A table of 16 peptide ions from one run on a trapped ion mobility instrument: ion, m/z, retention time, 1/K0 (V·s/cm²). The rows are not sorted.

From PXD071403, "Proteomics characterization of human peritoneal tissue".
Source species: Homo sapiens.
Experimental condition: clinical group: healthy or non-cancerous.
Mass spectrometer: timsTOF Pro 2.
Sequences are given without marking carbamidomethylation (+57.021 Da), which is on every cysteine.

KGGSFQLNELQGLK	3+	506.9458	22.3	0.728
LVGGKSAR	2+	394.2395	9.1	0.713
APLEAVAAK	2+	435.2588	9.1	0.763
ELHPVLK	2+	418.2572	7.8	0.756
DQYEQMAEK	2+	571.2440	9.5	0.839
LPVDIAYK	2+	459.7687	18.5	0.776
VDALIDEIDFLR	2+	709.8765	36.9	0.954
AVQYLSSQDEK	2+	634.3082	10.2	0.912
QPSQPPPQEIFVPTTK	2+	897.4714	19.9	1.035
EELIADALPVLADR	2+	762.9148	33.5	0.994
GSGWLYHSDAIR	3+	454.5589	17.5	0.734
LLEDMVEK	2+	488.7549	17.2	0.809
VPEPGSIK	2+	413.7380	8.6	0.732
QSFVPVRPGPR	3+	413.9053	11.4	0.737
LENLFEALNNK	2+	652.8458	31.1	0.916
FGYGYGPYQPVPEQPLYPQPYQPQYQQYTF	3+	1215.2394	37.8	1.064